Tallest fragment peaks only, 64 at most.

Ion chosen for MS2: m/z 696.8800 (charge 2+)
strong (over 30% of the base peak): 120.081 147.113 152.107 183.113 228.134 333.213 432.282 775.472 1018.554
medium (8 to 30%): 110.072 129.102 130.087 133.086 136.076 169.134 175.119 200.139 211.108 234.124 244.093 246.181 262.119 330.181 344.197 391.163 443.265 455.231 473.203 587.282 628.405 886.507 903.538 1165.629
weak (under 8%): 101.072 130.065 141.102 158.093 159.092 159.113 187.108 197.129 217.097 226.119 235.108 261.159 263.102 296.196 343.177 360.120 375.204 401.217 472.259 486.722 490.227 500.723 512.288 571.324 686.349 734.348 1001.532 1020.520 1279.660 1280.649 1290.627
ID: LNFDQFK[Crotonyl]VSVK [high]
Elemental formula: C66H101N15O18
Calculated monoisotopic mass: 1391.7449 Da
Precursor error: +0.4 ppm
Cleavages seen: 10 of 10
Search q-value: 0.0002
From protein: 4-hydroxy-3-methylbut-2-en-1-yl diphosphate synthase (flavodoxin) (ispG, P62622)
Protein positions: 171-181
Organism: Escherichia coli
Identified fragments:
mz,ion
228.13,b2
120.08,imm(F)
333.21,y3
775.47,y6
147.11,y1
432.28,y4
1018.55,y8
628.41,y5
211.11,b2-NH3
1165.63,y9
200.14,a2
903.54,y7
234.12,internal NF-CO
129.10,y1-H2O
344.20,internal FK[Crotonyl]
130.09,y1-NH3
886.51,y7-NH3
244.09,internal DQ
262.12,internal NF
443.27,y7-H2O^2
246.18,y2
587.28,internal DQFK[Crotonyl]
391.16,internal FDQ
473.20,b4-NH3
101.07,imm(Q)
263.10,internal FD
375.20,b3
235.11,internal FD-CO
296.20,internal K[Crotonyl]V
159.11,internal VS-CO
472.26,internal QFK[Crotonyl]
490.23,b4
571.32,internal QFK[Crotonyl]V
187.11,internal VS
1001.53,y8-NH3
1279.66,y10

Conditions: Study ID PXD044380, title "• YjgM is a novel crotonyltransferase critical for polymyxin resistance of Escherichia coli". In terms of species, the sample is from Escherichia coli. The sample: material: whole-cell protein; genotype: wild type; extract: crotonyl-lysine peptide enrichment. Protein cleavage by trypsin. Precursors were fragmented using HCD; instrument: Q Exactive.